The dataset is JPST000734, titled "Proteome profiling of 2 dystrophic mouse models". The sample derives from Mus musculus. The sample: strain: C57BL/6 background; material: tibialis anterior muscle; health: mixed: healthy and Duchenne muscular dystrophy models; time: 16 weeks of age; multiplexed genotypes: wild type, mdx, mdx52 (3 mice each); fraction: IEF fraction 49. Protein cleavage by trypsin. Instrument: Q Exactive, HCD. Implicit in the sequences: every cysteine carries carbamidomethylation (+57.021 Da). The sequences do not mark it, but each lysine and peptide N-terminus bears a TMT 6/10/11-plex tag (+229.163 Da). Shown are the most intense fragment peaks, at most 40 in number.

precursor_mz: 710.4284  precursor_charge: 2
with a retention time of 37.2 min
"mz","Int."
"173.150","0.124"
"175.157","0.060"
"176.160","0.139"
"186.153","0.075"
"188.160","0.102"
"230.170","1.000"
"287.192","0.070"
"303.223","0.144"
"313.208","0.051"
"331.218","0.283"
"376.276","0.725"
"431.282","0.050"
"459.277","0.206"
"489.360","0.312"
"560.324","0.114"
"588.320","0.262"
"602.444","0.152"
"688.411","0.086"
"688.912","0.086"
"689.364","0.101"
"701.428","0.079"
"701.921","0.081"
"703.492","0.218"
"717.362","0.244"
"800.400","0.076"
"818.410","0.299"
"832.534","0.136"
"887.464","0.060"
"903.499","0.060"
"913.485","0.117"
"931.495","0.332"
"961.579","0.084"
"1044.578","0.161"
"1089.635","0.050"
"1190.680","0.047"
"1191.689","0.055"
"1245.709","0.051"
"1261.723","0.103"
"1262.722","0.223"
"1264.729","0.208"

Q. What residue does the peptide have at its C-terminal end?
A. K, that is, lysine.

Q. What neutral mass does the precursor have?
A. 1418.842 Da = 2 × (m/z − 1.00728).

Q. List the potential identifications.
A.
#1 TQEETLLK	0.99

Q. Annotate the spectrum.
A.
y1 +K 376.28
y2 +L 489.36
y3 +L 602.44
y4 +T 703.49
y5 +E 832.53
y6 +E 961.58
y7 +Q 1089.64
b1 +T 331.22
b2 +Q 459.28
b3 +E 588.32
b4 +E 717.36
b5 +T 818.41
b6 +L 931.50
b7 +L 1044.58
b5-H2O 800.40
b6-H2O 913.49
a1 303.22
a2 431.28
a3 560.32
a4 689.36
a6 903.50
p-H2O²⁺ 701.43
p-NH3²⁺ 701.92
tag ion 230.17

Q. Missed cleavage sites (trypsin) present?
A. No, none.

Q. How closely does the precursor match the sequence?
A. The error is +2.5 ppm relative to the theoretical m/z of 710.4266.

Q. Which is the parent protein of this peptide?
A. Leucine-rich single-pass membrane protein 2 (Lsmem2, A0A571BE98), residues 122 to 129.

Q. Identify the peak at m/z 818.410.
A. At m/z 818.410: b5, corresponding to the first 5 residues (TQEET), charge 1+.